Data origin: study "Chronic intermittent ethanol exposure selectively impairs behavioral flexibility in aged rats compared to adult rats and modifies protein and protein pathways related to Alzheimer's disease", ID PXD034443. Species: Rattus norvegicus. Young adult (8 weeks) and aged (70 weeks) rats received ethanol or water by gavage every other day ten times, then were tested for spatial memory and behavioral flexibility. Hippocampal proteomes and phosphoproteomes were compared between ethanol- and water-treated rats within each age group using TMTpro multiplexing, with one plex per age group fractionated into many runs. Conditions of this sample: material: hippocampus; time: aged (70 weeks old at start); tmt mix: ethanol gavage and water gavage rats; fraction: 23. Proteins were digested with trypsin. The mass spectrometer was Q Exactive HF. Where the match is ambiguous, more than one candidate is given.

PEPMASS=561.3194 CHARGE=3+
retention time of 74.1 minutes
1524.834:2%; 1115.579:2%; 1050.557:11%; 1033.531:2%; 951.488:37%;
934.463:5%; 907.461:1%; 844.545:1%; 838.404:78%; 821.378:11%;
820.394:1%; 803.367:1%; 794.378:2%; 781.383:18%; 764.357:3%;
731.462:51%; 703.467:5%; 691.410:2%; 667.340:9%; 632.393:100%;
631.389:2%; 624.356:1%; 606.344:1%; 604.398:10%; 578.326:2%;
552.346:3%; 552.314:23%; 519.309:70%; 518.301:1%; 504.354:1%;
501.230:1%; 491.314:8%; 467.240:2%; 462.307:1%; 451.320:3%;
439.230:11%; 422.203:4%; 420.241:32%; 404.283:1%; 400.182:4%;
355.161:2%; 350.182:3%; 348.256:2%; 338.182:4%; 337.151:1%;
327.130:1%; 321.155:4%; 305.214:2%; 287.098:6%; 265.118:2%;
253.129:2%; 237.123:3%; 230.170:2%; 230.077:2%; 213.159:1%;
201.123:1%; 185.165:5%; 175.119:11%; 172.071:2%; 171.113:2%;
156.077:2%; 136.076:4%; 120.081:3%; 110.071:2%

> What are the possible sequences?
1. [+304.2071]-DVIVIGNDITYR, probability 99%

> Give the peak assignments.
136.076 (imm Y), 171.113 (internal IG), 172.071 (internal GN), 175.119 (y1), 185.165 (internal VI-CO), 213.159 (internal VI), 230.077 (internal ND), 237.123 (internal TY-CO), 265.118 (internal TY), 287.098 (internal GND), 305.214 (whole tag), 321.155 (y2-NH3), 338.182 (y2), 400.182 (internal IGND), 420.241 (b1), 422.203 (y3-NH3), 439.230 (y3), 467.240 (y8-H2O^2+), 491.314 (a2), 519.309 (b2), 552.314 (y4), 604.398 (a3), 632.393 (b3), 667.340 (y5), 703.467 (a4), 731.462 (b4), 764.357 (y6-NH3), 781.383 (y6), 820.394 (y7-H2O), 821.378 (y7-NH3), 838.404 (y7), 844.545 (b5), 934.463 (y8-NH3), 951.488 (y8), 1033.531 (y9-NH3), 1050.557 (y9)

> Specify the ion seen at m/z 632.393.
m/z 632.393 is assigned as b3, that is, the first 3 residues (DVI), charge 1+.

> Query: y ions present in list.
y1, y2, y3, y4, y5, y6, y7, y8 and y9.

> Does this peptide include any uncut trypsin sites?
The peptide contains none.

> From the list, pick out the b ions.
b1, b2, b3, b4 and b5.